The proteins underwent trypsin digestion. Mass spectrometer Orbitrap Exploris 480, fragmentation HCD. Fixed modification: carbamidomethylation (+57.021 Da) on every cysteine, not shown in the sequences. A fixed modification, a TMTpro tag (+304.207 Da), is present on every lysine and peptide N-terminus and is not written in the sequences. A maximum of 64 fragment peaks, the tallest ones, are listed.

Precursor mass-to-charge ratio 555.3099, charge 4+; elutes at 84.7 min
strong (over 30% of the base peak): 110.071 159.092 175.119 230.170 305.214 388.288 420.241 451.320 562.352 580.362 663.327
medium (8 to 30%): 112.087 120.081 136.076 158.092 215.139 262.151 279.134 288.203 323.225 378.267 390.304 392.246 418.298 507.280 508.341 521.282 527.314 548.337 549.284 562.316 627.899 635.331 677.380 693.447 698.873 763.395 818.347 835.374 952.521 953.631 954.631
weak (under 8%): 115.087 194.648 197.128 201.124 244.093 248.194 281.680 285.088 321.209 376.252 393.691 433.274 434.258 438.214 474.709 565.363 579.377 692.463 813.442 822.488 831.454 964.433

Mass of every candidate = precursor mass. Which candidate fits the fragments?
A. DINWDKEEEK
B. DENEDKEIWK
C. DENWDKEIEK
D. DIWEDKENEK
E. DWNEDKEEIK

Answer: C

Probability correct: 0.99
Fragment ions: 159.092 is Imm-W, 244.093 is EN internal, 281.680 is y2-H2O 2+, 305.214 is tag ion, 392.246 is a1, 420.241 is b1, 451.320 is y1, 548.337 is DK internal, 549.284 is b2, 562.352 is y2-H2O, 580.362 is y2, 627.899 is y5 2+, 635.331 is a3, 663.327 is b3, 677.380 is DKE internal, 693.447 is y3, 698.873 is b6 2+, 763.395 is b7 2+, 822.488 is y4, 964.433 is b5